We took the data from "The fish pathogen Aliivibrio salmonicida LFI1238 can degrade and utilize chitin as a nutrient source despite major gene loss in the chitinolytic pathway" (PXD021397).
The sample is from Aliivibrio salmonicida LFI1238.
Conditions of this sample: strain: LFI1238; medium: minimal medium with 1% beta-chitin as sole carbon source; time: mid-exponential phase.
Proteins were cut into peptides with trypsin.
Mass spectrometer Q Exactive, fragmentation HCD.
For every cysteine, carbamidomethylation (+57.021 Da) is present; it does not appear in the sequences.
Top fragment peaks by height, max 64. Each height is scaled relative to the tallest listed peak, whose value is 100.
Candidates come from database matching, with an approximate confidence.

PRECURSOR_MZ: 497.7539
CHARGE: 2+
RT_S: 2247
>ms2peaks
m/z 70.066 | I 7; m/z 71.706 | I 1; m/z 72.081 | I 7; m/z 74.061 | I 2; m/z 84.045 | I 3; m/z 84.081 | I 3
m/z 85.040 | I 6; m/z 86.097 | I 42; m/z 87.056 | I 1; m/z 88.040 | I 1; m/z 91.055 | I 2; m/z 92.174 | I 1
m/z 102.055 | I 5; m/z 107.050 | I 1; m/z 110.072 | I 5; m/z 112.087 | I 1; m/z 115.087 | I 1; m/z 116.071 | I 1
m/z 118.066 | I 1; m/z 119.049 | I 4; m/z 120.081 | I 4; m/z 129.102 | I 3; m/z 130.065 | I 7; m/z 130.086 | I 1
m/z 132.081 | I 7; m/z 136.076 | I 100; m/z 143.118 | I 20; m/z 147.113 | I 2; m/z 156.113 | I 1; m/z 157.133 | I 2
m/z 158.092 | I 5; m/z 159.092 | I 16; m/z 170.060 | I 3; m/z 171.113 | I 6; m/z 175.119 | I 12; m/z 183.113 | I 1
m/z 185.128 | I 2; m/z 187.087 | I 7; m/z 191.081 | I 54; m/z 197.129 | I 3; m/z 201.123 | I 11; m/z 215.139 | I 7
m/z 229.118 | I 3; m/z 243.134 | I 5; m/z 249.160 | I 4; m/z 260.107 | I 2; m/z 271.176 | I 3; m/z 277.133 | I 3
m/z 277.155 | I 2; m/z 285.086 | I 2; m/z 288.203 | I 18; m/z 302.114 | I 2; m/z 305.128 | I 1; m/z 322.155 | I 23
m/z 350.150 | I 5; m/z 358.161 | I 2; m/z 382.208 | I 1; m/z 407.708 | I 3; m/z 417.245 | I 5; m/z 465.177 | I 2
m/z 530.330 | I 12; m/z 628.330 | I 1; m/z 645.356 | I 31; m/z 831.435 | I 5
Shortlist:
* YWDIELR - 99%
Monoisotopic mass: 993.4920 Da | Mass error: +1.3 ppm | Matched intensity: 64% | Bonds covered: 6 of 6 | Protein: Glutamate decarboxylase (gadB, B6EJL8) | Position in protein: 170-176 | Order taken from the database: none
Peak annotations:
84.045: imm. E-H2O
86.097: imm. L/I
88.040: imm. D
102.055: imm. E
112.087: imm. R-NH3
136.076: imm. Y
158.092: y1-NH3
159.092: imm. W
175.119: y1
201.123: DI-CO internal
215.139: IE-CO internal
229.118: DI internal
243.134: IE internal
271.176: y2-NH3
288.203: y2
302.114: WD internal
322.155: a2
350.150: b2
358.161: DIE internal
407.708: y6-NH3++
417.245: y3
465.177: b3
530.330: y4
628.330: y5-NH3
645.356: y5
831.435: y6